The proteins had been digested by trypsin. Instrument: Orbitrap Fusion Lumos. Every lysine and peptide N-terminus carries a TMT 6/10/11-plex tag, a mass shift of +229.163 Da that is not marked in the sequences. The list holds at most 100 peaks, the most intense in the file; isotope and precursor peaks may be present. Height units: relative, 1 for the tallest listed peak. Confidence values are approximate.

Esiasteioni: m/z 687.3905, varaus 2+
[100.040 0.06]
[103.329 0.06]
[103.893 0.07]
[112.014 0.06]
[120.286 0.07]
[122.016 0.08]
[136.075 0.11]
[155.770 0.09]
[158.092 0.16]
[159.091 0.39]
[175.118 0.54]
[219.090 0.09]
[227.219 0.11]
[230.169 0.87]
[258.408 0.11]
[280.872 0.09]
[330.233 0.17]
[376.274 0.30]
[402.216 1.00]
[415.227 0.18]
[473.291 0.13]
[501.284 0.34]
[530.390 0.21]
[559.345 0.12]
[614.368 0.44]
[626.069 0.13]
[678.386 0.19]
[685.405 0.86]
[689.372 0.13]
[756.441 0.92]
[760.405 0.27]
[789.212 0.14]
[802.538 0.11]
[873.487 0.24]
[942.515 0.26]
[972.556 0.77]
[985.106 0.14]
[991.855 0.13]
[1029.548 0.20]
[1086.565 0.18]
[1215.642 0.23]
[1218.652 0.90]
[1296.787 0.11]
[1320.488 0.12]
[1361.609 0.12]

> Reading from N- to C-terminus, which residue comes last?
Arginine [R].

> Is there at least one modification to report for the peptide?
Nope.

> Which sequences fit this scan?
1) GDVLAAWSGIR, 99%

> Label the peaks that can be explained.
158.092  y1-NH3+
159.091  W immonium
175.118  y1+
230.169  whole tag
402.216  b2+
415.227  y4-NH3+
473.291  a3+
501.284  b3+
614.368  b4+
678.386  precursor-H2O++
685.405  b5+
689.372  y6+
756.441  b6+
760.405  y7+
873.487  y8+
942.515  b7+
972.556  y9+
1029.548  b8+
1086.565  b9+